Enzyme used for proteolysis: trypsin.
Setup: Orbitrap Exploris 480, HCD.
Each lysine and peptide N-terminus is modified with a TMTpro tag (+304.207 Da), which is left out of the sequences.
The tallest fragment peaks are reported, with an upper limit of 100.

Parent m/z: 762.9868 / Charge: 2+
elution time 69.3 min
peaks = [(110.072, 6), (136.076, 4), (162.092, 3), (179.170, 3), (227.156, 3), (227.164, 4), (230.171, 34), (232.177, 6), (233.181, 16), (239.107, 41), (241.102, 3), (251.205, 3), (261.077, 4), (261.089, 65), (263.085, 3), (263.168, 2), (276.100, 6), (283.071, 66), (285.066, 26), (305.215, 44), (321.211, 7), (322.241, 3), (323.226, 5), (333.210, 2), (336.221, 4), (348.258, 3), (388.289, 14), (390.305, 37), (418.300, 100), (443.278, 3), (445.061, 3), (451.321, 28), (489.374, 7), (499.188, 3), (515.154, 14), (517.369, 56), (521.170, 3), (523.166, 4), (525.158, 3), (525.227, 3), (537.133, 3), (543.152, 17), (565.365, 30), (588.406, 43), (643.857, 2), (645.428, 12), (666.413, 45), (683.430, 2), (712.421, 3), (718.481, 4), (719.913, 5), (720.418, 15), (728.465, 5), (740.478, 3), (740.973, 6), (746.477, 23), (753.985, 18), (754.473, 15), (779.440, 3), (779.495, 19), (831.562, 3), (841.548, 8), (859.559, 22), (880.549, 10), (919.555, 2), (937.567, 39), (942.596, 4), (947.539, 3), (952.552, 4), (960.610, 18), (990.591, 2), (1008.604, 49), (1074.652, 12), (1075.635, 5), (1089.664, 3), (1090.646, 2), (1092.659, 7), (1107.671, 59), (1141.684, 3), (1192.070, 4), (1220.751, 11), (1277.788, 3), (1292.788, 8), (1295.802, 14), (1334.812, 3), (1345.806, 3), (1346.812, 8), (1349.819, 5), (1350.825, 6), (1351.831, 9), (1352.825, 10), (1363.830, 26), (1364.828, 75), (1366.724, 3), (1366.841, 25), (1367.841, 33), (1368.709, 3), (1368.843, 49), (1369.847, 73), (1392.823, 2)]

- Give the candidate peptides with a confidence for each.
  IVAGTLTNK - high, 99%

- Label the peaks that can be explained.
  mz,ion
451.321,y1
565.365,y2
666.413,y3
779.495,y4
880.549,y5
937.567,y6
1008.604,y7
1107.671,y8
418.300,b1
517.369,b2
588.406,b3
645.428,b4
746.477,b5
859.559,b6
960.610,b7
1074.652,b8
919.555,y6-H2O
990.591,y7-H2O
1089.664,y8-H2O
1090.646,y8-NH3
728.465,b5-H2O
841.548,b6-H2O
942.596,b7-H2O
390.305,a1
489.374,a2
718.481,a5
831.562,a6
753.985,precursor-H2O++
754.473,precursor-NH3++
305.215,tag ion

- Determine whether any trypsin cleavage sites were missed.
  Zero.

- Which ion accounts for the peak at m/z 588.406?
  The signal at m/z 588.406 is annotated b3: the first 3 residues (IVA), charge 1+.

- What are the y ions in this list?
  y1, y2, y3, y4, y5, y6, y7 and y8.

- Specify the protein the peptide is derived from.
  NADH dehydrogenase [ubiquinone] iron-sulfur protein 7, mitochondrial (NDUFS7, O75251), residues 121 to 129.